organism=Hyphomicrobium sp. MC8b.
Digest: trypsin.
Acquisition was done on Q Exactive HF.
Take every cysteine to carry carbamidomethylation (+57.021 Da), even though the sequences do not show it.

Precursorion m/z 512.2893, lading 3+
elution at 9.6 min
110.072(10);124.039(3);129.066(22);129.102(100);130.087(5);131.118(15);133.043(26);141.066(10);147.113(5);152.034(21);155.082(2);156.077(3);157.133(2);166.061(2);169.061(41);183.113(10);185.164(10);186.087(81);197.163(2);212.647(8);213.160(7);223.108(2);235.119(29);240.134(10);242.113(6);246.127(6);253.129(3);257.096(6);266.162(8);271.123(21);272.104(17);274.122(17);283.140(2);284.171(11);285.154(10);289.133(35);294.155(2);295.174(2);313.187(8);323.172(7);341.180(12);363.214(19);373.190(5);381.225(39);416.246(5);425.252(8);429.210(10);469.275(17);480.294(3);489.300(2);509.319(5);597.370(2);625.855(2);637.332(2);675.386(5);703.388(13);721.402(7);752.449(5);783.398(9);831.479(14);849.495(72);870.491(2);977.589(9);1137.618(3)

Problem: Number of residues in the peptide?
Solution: Number of residues: 14.

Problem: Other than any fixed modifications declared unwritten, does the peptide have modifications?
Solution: No, nothing to report.

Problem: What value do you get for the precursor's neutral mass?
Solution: The neutral mass is 1533.846 Da, from (m/z − 1.00728) × 3.

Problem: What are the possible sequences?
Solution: GQVLCKPGSVKPHK
Certainty: 99%

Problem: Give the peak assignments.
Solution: 110.072 (imm(H)) | 129.102 (y1-H2O) | 130.087 (y1-NH3) | 133.043 (imm(C(cam))) | 147.113 (y1) | 169.061 (b2-NH3) | 186.087 (b2) | 242.113 (int(PGS)) | 266.162 (y2-H2O) | 284.171 (y2) | 285.154 (b3) | 341.180 (int(PGSV)) | 363.214 (y3-H2O) | 373.190 (int(VLC)) | 381.225 (y3) | 416.246 (y8-H2O^2) | 425.252 (y8^2) | 469.275 (int(PGSVK)) | 480.294 (y9-H2O^2) | 489.300 (y9^2) | 509.319 (y4) | 625.855 (y11^2) | 675.386 (y12^2) | 752.449 (y7) | 831.479 (y8-H2O) | 849.495 (y8) | 977.589 (y9) | 1137.618 (y10)